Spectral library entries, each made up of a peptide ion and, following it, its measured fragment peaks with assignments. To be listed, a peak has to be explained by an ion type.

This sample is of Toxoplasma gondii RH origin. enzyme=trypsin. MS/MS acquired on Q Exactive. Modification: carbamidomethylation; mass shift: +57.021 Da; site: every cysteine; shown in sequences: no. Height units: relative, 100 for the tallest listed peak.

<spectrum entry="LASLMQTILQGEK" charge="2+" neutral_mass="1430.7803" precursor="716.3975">
<mz>104.054 129.103 147.113 157.135 173.129 185.130 201.125 254.150 260.108 272.162 333.177 461.238 574.322 687.405 788.456 899.482 916.516 1047.561</mz>
<intensity>34.74 32.91 33.72 62.30 18.19 88.87 45.07 60.25 13.02 67.97 42.11 37.99 33.59 18.16 100.00 39.11 64.94 99.76</intensity>
<assignment>"immonium M" "y1-H2O" "y1" "a2" "int. SL-CO" "b2" "int. SL" "b3-H2O" "int. MQ" "b3" "y3" "y4" "y5" "y6" "y7" "y8-NH3" "y8" "y9"</assignment>
</spectrum>
Est. probability: 99%

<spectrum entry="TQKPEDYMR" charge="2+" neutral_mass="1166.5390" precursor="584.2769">
<mz>175.119 202.118 212.103 213.087 226.155 228.134 230.113 340.198 341.180 358.208 405.677 461.213 469.222 469.723 713.287 793.316 810.343 938.437</mz>
<intensity>9.07 2.88 3.32 1.19 8.43 55.33 35.79 1.20 4.98 1.90 4.21 3.76 10.92 24.31 2.84 2.29 100.00 26.29</intensity>
<assignment>"y1" "a2" "b2-H2O" "b2-NH3" "int. KP" "b4++" "b2" "b3-H2O" "b3-NH3" "b3" "y6++" "y7-NH3++" "y3" "y7++" "y5" "y6-NH3" "y6" "y7"</assignment>
</spectrum>
Est. probability: 98%